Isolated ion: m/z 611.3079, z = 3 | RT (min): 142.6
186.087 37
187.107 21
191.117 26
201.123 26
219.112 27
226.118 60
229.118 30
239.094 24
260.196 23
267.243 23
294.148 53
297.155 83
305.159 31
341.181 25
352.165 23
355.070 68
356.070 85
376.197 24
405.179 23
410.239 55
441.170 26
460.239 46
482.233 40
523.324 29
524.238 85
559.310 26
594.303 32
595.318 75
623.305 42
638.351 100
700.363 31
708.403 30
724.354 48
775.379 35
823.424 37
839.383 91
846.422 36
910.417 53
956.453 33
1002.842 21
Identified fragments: 294.148 -> y2; 524.238 -> y4; 623.305 -> y5; 724.354 -> y6; 839.383 -> y7; 910.417 -> y8; 186.087 -> b2; 482.233 -> b5; 595.318 -> b6; 708.403 -> b7; 823.424 -> b8; 405.179 -> y3-H2O; 460.239 -> y4-CH4SO; 559.310 -> y5-CH4SO; 775.379 -> y7-CH4SO; 846.422 -> y8-CH4SO; 297.155 -> internal APQ; 410.239 -> internal PQAL; 523.324 -> internal PQALI; 638.351 -> internal PQALID
Candidate peptides:
1. NAPQALIDVADTVTEM(+15.99)K, very strong
Molecular formula: C77H130N20O29S
Calculated monoisotopic mass: 1830.9033 Da
Intensity explained: 61%
Cleavages seen: 11 of 16
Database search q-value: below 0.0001
Source protein: corrinoid adenosyltransferase (btuR, Q8KDV3)
Organism: Chlorobaculum tepidum
Measured neutral mass: 1830.902 Da

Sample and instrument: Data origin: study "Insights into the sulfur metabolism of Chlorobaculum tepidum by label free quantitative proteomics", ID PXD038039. The biological material was derived from Chlorobaculum tepidum TLS. Digestion: trypsin. Fragmentation method: HCD.